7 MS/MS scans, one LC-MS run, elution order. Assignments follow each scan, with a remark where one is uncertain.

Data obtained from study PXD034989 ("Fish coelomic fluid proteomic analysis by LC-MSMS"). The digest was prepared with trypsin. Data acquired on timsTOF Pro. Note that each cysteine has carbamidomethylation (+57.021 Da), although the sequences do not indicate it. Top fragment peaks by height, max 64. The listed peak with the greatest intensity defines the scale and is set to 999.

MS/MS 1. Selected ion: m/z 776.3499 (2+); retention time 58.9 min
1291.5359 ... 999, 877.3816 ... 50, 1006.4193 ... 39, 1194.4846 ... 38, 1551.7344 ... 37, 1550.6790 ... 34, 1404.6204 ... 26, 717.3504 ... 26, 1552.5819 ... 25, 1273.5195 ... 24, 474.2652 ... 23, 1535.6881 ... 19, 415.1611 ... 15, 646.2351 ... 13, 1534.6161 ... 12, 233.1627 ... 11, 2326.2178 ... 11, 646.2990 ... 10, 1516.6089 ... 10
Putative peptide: FLPGMECAGDLEGR
Conf.: 99%
PTMs: only the fixed ones
Order taken from the database: G4-M5, A8-D10, L11-R14
Ion assignments:
- 233.1627: a2
- 415.1611: internal PGME
- 474.2652: y4
- 646.2351: internal PGMECA
- 717.3504: y7
- 877.3816: y8
- 1006.4193: y9
- 1194.4846: y11
- 1273.5195: y12-18
- 1291.5359: y12
- 1404.6204: y13

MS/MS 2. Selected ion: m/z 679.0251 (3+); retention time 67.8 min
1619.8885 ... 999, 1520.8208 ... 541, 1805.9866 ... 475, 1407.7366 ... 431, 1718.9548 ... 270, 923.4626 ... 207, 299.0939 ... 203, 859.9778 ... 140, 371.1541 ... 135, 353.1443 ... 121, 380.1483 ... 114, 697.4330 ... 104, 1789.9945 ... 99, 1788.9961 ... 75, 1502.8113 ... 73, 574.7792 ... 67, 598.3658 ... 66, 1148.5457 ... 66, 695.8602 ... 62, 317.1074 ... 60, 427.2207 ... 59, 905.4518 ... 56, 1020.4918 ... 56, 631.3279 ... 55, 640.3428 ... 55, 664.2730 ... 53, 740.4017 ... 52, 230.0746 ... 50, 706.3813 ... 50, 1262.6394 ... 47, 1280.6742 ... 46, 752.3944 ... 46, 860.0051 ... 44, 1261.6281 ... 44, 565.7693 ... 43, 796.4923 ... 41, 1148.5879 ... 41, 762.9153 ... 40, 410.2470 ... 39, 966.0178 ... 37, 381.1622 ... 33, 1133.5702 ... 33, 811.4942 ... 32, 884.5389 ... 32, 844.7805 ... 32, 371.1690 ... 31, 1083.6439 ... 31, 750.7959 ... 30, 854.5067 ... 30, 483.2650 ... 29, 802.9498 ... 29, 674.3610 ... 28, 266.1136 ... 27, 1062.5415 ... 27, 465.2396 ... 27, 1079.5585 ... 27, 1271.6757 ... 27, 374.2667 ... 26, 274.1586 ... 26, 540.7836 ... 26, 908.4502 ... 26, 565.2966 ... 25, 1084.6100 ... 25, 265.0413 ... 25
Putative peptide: DNSVVLQSLRPGTMYNIK
Conf.: 90%
PTMs: none
Order taken from the database: D1-N2, S8-L9, P11-K18
Ion assignments:
- 230.0746: b2
- 299.0939: b3-18
- 317.1074: b3
- 640.3428: y11^2
- 664.2730: internal PGTMYN
- 695.8602: y12-17^2
- 752.3944: y13-17^2
- 859.9778: y15^2
- 905.4518: y8-18
- 923.4626: y8
- 1062.5415: y9-17
- 1079.5585: y9
- 1262.6394: y11-17
- 1407.7366: y12
- 1502.8113: y13-18
- 1520.8208: y13
- 1619.8885: y14
- 1718.9548: y15
- 1805.9866: y16

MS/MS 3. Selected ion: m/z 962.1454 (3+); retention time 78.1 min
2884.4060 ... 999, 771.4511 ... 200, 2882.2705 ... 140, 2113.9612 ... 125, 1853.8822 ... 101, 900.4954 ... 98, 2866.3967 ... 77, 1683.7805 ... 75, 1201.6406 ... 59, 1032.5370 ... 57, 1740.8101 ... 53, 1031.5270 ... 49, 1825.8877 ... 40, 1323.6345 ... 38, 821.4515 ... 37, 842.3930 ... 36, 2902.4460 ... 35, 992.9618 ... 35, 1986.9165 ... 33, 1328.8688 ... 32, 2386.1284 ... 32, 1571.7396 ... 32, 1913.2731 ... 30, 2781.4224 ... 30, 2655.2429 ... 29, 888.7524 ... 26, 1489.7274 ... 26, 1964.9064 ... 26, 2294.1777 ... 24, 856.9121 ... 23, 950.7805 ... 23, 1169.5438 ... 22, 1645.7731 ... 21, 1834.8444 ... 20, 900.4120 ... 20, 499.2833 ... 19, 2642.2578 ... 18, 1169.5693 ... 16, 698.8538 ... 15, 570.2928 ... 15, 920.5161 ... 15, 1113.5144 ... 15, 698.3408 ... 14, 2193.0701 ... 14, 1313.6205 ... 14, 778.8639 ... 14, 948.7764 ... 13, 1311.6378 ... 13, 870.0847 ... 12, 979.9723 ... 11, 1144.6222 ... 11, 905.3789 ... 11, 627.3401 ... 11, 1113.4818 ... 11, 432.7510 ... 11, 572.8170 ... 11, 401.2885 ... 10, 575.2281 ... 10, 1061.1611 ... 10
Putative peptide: LQEKPPQVSCIDCQGIMEPCLLLR
Conf.: 90%
PTMs: only the fixed ones
Order taken from the database: L1-K4, P5-Q7, S9-D12, C13-Q14, P19-L21, L22-R24
Ion assignments:
- 401.2885: y3
- 499.2833: b4
- 572.8170: y9^2
- 698.3408: b12^2
- 771.4511: y6
- 821.4515: b7
- 842.3930: b14^2
- 900.4954: y7
- 920.5161: b8
- 992.9618: b17^2
- 1031.5270: y8
- 1032.5370: y8+i
- 1144.6222: y9
- 1201.6406: y10
- 1313.6205: y22-17^2
- 1489.7274: y12
- 1683.7805: b14
- 1740.8101: b15
- 1825.8877: a16
- 1853.8822: b16
- 1964.9064: y16
- 2113.9612: b18
- 2386.1284: y20
- 2884.4060: precursor

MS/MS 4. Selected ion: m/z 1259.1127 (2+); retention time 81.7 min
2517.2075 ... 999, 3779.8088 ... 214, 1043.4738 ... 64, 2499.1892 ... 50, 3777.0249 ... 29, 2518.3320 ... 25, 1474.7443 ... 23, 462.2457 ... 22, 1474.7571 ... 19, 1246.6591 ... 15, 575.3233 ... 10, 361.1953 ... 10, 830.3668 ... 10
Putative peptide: GIGWEASEGGVPMTQSQNLITWR
Conf.: 90%
PTMs: none
Order taken from the database: G1-E8, G9-V11, P12-M13, T14-L19, W22-R23
Ion assignments:
- 361.1953: y2
- 462.2457: y3
- 575.3233: y4
- 830.3668: b8
- 1043.4738: b11
- 1246.6591: y10
- 1474.7443: y12
- 2517.2075: precursor

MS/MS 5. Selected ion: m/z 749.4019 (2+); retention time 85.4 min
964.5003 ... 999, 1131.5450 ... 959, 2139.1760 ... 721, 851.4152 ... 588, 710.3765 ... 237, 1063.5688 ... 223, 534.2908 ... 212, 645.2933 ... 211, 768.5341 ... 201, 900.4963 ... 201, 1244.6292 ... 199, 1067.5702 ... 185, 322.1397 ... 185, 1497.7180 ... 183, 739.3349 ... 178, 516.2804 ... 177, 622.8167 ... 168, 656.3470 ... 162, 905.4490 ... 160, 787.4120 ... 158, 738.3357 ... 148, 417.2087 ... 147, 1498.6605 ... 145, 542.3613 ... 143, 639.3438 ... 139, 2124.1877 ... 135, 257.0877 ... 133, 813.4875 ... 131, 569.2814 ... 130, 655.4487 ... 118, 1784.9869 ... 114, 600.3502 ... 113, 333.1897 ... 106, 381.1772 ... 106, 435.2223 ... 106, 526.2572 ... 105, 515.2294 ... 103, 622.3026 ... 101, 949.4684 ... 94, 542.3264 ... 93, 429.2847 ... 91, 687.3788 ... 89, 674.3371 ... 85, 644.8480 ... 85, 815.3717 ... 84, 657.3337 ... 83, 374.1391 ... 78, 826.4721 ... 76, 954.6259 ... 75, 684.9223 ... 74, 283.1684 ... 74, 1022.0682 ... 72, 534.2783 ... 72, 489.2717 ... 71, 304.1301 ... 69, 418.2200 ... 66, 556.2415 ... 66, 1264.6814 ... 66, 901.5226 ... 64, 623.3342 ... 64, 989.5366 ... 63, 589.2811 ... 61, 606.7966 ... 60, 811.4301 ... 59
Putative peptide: SFSLVIIDEISM[+15.9949]K
Conf.: 99%
PTMs: oxidation on M12
Order taken from the database: S1-S3, D8-I10, S11-K13
Ion assignments:
- 304.1301: b3-18
- 322.1397: b3
- 381.1772: y3
- 417.2087: b4-18
- 435.2223: b4
- 516.2804: b5-18
- 534.2908: b5
- 623.3342: y11-18^2
- 674.3371: y6-64
- 738.3357: y6
- 851.4152: y7
- 900.4963: y8-64
- 964.5003: y8
- 1063.5688: y9

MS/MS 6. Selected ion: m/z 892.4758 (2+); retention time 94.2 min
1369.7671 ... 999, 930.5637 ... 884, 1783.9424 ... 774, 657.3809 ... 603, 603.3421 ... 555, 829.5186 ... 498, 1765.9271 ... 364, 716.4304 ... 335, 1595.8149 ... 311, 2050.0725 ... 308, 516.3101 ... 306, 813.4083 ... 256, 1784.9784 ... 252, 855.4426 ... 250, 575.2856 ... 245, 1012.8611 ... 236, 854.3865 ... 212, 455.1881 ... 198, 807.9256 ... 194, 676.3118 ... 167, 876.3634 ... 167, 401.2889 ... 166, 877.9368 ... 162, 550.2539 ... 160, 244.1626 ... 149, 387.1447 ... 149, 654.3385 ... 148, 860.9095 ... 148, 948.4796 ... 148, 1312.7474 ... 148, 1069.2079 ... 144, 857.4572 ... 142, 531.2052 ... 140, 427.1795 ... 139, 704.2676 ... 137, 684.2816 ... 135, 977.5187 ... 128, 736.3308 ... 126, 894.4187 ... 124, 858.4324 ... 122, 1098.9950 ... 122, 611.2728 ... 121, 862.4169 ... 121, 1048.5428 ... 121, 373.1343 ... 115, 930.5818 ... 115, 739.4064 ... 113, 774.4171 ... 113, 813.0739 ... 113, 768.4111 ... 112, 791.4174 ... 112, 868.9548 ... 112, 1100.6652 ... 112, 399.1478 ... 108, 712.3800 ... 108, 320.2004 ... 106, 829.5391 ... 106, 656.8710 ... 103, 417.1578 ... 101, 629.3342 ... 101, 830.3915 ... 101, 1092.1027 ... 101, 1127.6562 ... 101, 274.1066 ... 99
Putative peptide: GIDEGPDGLTLISDIIR
Conf.: 99%
PTMs: none
Order taken from the database: G1-E4, P6-D7, G8-L9, I15-R17
Ion assignments:
- 399.1478: internal DEGP
- 401.2889: y3
- 516.3101: y4
- 603.3421: y5
- 656.8710: y12^2
- 684.2816: b7
- 716.4304: y6
- 829.5186: y7
- 854.3865: b9
- 855.4426: y16-17^2
- 930.5637: y8
- 1100.6652: y10
- 1312.7474: y12
- 1369.7671: y13
- 1595.8149: y15-18
- 1783.9424: precursor

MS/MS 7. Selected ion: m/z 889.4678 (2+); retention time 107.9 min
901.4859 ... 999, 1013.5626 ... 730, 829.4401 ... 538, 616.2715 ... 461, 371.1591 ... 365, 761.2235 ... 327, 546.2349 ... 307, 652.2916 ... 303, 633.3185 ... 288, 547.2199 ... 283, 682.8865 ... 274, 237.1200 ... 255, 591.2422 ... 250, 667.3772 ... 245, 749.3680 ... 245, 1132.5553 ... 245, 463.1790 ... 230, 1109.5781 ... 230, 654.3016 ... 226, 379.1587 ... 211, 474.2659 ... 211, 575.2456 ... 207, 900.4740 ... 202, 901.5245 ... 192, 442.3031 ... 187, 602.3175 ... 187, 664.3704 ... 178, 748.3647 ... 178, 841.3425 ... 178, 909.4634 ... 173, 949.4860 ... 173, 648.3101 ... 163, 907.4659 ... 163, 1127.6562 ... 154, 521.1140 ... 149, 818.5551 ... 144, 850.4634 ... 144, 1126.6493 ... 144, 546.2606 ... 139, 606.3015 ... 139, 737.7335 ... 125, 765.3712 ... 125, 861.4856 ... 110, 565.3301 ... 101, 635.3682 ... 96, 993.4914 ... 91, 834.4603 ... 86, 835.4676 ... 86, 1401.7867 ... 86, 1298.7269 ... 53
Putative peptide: NTYTTALLAYTFSLAK
Conf.: 45%
Not ruled out: NTYTTALIAYTFSLAK (prob. 45%)
The I/L forms fit the peaks equally well.
Ion assignments, taking the likeliest candidate:
- 379.1587: b3
- 463.1790: b4-17
- 565.3301: y5
- 652.2916: b6
- 765.3712: b7
- 829.4401: y7
- 900.4740: y8
- 949.4860: b9
- 1013.5626: y9
- 1126.6493: y10
- 1127.6562: y10+i
- 1298.7269: y12